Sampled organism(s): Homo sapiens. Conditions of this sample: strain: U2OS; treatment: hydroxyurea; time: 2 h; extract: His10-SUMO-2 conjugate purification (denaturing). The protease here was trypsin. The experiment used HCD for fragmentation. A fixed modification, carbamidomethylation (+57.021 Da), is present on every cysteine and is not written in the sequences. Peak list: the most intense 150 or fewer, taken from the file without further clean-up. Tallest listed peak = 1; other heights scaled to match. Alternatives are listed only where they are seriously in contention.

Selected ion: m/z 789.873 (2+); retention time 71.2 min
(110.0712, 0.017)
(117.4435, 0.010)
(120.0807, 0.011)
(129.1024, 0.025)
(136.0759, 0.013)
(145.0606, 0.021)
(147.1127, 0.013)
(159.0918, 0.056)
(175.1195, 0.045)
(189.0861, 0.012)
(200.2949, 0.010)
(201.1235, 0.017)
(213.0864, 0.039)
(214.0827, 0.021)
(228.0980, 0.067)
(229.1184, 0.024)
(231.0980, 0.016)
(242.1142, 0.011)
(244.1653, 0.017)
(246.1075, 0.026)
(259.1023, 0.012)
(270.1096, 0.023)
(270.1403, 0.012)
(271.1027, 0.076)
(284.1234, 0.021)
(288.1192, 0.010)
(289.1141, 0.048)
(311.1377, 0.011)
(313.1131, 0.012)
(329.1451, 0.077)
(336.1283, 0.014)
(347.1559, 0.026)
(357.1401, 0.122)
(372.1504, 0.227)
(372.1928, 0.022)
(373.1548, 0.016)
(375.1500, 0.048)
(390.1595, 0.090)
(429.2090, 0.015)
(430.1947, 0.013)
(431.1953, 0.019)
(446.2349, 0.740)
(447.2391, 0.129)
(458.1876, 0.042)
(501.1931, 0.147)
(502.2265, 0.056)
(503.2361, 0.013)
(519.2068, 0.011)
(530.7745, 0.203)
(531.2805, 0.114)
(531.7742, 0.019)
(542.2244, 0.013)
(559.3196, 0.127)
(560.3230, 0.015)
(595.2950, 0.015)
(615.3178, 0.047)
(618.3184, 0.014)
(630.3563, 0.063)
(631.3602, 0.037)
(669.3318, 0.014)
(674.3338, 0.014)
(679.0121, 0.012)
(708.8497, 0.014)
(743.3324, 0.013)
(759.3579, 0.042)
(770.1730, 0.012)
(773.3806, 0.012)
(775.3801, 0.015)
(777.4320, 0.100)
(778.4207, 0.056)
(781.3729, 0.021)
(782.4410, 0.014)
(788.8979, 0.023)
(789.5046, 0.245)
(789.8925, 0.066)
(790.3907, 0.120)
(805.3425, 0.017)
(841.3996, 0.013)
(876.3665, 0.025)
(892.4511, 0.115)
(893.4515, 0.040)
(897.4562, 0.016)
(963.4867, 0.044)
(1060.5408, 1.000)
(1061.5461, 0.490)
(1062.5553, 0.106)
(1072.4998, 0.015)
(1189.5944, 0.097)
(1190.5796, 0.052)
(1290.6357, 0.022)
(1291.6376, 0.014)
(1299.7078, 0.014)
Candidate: (carb)-TSGTEPADFALPSSR
Probability correct: 99%
Formula: C66H103N19O26 | Share of listed intensity explained: 76% | Bond coverage: 12 of 14 | Protein: TP53-binding protein 1 (TP53BP1, Q12888) | Protein positions: 1341-1355 | Species: Homo sapiens | Measured neutral mass: 1577.731 Da
Marked peaks: 120.08: immonium F; 145.06: b1; 175.12: y1; 213.09: internal-TE-H2O; 214.08: b2-H2O; 228.10: internal-SGT-H2O; 231.10: internal-TE; 246.11: internal-SGT; 270.11: internal-GTE-H2O; 271.10: b3-H2O; 284.12: internal-PAD; 288.12: internal-GTE; 289.11: b3; 372.15: b4-H2O; 373.15: b4-H2O iso1; 375.15: internal-SGTE; 390.16: b4; 429.21: y4-NH3; 431.20: internal-PADF; 446.23: y4; 447.24: y4 iso1; 501.19: b5-H2O; 502.23: internal-PADFA; 519.21: b5; 530.77: y10 2+; 531.28: y10 2+ iso1; 559.32: y5; 560.32: y5 iso1; 595.30: y11 2+; 615.32: internal-PADFAL; 630.36: y6; 631.36: y6 iso1; 674.33: y13 2+; 777.43: y7; 892.45: y8; 893.45: y8 iso1; 963.49: y9; 1060.54: y10; 1061.55: y10 iso1; 1062.56: y10 iso2; 1189.59: y11; 1290.64: y12; 1291.64: y12 iso1